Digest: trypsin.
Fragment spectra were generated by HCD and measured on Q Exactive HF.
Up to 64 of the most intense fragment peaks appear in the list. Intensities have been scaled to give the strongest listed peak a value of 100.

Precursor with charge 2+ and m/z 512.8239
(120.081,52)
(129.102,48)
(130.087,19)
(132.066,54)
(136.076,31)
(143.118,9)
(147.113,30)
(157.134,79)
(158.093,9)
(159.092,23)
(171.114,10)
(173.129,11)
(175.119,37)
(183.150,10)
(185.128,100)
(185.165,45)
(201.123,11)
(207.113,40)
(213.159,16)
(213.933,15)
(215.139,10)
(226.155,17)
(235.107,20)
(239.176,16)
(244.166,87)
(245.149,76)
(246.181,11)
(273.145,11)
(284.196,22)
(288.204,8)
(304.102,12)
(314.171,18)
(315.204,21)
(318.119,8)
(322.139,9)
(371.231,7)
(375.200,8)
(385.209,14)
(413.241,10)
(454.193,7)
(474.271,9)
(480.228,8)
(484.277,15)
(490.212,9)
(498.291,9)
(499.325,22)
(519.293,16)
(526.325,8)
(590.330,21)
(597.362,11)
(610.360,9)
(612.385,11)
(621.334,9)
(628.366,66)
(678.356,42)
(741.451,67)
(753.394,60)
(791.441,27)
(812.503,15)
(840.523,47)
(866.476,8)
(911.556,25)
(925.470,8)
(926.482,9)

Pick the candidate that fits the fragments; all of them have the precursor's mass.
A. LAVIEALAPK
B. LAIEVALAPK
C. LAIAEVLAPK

A
Count the b and y ions that match: 13 for A, 9 for B and 8 for C.

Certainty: 99%
Annotated peaks:
147.113	y1
244.166	y2
315.204	y3
499.325	y5
628.366	y6
741.451	y7
371.231	y7^2
840.523	y8
911.556	y9
185.128	b2
284.196	b3
526.325	b5
597.362	b6
129.102	y1-H2O
130.087	y1-NH3
226.155	y2-H2O
610.360	y6-H2O
157.134	a2
314.171	internal IEA
385.209	internal EALA
413.241	internal AVIE